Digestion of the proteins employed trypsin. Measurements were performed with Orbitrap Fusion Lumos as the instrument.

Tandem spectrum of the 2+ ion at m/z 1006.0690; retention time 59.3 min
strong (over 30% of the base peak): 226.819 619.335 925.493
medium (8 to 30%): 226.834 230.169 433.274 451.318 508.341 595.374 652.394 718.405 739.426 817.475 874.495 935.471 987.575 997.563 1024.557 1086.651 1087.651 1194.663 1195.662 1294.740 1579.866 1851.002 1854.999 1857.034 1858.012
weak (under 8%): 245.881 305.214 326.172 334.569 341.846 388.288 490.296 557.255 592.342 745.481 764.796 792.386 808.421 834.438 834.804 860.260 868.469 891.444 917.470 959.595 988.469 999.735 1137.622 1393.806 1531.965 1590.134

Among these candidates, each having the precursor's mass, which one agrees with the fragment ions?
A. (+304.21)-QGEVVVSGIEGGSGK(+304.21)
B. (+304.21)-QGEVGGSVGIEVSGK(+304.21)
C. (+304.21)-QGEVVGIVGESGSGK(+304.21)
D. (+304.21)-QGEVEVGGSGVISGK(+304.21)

Candidate C: (+304.21)-QGEVVGIVGESGSGK(+304.21). Per candidate, the matched b and y ions number 10 for A, 7 for B, 17 for C and 7 for D.

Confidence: 99%
What each peak is:
- whole tag, 305.214
- b(1), 433.274
- y(1), 451.318
- b(2), 490.296
- y(2), 508.341
- y(3), 595.374
- b(3), 619.335
- y(4), 652.394
- b(4), 718.405
- y(5), 739.426
- b(5), 817.475
- y(6), 868.469
- b(6), 874.495
- y(7), 925.493
- b(7), 987.575
- precursor-NH3^2, 997.563
- y(8), 1024.557
- b(8), 1086.651
- b(8) iso1, 1087.651
- y(10), 1194.663
- y(10) iso1, 1195.662